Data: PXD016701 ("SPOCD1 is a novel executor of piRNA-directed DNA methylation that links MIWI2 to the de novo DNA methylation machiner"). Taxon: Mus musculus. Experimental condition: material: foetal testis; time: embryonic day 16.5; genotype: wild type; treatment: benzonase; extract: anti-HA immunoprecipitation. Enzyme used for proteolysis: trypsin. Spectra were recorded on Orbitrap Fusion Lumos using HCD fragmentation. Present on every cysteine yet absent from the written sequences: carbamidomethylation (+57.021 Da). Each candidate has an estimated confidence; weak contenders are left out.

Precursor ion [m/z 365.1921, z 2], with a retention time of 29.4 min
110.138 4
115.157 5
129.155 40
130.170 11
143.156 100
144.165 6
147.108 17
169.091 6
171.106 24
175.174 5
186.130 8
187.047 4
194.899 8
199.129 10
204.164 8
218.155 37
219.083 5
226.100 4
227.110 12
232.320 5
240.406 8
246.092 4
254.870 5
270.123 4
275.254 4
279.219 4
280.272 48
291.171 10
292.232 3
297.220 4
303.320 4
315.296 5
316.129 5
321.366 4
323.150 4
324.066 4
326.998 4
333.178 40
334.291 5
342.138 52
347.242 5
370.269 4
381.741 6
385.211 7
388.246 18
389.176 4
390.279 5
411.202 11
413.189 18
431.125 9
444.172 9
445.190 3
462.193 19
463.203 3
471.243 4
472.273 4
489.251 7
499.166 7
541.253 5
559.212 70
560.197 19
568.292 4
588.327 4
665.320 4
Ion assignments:
m/z 147.11: y1
m/z 218.16: y2
m/z 333.18: y3
m/z 171.11: b2
m/z 445.19: y4-NH3
m/z 541.25: y5-H2O
First choice: AVPEDAK [0.98]
Chemical formula: C31H52N8O12; Calculated monoisotopic mass: 728.3705 Da; Precursor error: -1.1 ppm; Intensity explained: 16%; Backbone bonds with an ion: 4 of 6; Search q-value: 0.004; Protein: Breast cancer anti-estrogen resistance protein 1 (Bcar1, Q61140)